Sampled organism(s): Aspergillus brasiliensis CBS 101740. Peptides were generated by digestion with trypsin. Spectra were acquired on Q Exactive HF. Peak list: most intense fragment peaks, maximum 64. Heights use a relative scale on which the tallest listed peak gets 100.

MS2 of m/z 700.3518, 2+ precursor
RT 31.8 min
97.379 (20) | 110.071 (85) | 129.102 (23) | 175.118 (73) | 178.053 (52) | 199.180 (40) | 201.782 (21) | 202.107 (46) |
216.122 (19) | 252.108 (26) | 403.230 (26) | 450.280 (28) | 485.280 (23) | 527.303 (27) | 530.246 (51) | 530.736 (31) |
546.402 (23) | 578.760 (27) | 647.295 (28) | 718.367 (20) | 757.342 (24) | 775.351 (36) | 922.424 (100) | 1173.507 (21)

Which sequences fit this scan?
1) ILNHFQEDIDR | confident

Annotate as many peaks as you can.
110.071 [imm. H]; 175.118 [y1]; 199.180 [a2]; 252.108 [internal-NH]; 403.230 [y3]; 530.246 [y8 2+]; 578.760 [y9-NH3 2+]; 647.295 [y5]; 757.342 [y6-H2O]; 775.351 [y6]; 922.424 [y7]; 1173.507 [y9]

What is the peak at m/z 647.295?
The peak at m/z 647.295 is the ion y5, which here means the last 5 residues (EDIDR), charge 1+.

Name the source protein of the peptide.
AMP-dependent synthetase/ligase domain-containing protein (ASPBRDRAFT_43208, A0A1L9UJP5), residues 688 to 698.